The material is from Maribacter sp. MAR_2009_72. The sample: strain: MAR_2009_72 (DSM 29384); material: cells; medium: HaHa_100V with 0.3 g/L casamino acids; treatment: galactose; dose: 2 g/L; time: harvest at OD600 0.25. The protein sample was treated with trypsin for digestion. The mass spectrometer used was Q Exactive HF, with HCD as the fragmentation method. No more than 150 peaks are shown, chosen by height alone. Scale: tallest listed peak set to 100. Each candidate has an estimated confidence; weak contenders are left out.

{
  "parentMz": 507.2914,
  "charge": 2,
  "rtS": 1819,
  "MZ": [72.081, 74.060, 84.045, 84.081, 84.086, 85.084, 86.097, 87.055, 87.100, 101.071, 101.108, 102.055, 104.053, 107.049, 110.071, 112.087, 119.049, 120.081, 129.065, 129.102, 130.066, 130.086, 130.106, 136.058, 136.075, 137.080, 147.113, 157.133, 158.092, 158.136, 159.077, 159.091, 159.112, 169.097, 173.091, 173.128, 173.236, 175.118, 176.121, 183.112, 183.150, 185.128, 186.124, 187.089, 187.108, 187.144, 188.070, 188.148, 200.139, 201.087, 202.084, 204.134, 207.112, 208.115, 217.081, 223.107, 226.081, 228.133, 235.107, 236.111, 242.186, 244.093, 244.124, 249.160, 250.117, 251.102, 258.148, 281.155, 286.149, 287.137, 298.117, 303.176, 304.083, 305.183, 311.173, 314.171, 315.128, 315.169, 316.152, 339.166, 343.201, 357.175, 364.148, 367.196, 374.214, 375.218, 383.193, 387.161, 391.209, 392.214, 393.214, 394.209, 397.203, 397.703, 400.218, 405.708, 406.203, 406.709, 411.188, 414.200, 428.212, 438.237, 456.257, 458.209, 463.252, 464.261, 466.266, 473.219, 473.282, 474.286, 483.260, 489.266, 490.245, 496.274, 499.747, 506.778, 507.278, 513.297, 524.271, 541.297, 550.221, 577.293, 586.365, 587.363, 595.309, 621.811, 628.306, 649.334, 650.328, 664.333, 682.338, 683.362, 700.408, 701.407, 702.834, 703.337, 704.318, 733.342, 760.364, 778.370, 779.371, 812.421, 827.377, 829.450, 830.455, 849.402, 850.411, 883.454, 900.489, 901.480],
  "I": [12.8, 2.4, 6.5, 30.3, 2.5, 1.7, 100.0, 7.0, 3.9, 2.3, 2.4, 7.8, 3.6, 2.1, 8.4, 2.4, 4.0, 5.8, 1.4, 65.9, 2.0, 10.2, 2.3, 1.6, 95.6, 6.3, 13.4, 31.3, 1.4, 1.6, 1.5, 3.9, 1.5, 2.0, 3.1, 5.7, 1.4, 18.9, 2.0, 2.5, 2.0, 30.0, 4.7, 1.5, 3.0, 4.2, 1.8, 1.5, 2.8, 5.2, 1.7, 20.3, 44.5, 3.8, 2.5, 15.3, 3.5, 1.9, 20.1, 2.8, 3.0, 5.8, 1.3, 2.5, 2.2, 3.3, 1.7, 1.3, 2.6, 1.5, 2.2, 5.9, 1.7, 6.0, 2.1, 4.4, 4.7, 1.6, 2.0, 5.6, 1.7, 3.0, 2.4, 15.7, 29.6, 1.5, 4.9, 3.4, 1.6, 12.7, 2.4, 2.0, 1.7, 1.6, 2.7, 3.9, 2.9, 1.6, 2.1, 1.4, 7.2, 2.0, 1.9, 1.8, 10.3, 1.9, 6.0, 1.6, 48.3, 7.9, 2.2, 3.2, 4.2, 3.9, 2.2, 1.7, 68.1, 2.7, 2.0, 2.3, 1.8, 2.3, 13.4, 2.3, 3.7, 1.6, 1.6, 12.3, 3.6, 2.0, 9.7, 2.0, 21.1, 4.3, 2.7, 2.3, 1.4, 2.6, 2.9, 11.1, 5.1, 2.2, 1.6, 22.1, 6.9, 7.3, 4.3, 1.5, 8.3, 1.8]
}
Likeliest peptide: LAENIVAQR
ID confidence: near certain
Runners-up: none close
Formula: C43H76N14O14
Calculated monoisotopic mass: 1012.5665 Da
Precursor error: +1.7 ppm
Share of listed intensity explained: 38%
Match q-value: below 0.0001
Precursor neutral mass: 1012.568 Da
Order taken from the database: none
Fragment assignments: 72.081 immonium V, 84.045 immonium E-H2O, 86.097 immonium L/I, 87.055 immonium N, 87.100 immonium L/I 13C, 101.071 immonium Q, 102.055 immonium E, 112.087 immonium R-NH3, 157.133 a2, 158.092 y1-NH3, 158.136 a2 13C, 175.118 y1, 176.121 y1 13C, 185.128 b2, 286.149 y2-NH3, 303.176 y2, 314.171 b3, 315.128 int AEN, 339.166 int ENI-H2O, 357.175 int ENI, 374.214 y3, 375.218 y3 13C, 400.218 a4, 411.188 b4-NH3, 428.212 b4, 456.257 y4-NH3, 473.282 y4, 474.286 y4 13C, 524.271 b5-NH3, 541.297 b5, 586.365 y5, 587.363 y5 13C, 700.408 y6, 701.407 y6 13C, 812.421 y7-NH3, 829.450 y7, 830.455 y7 13C, 883.454 y8-NH3, 900.489 y8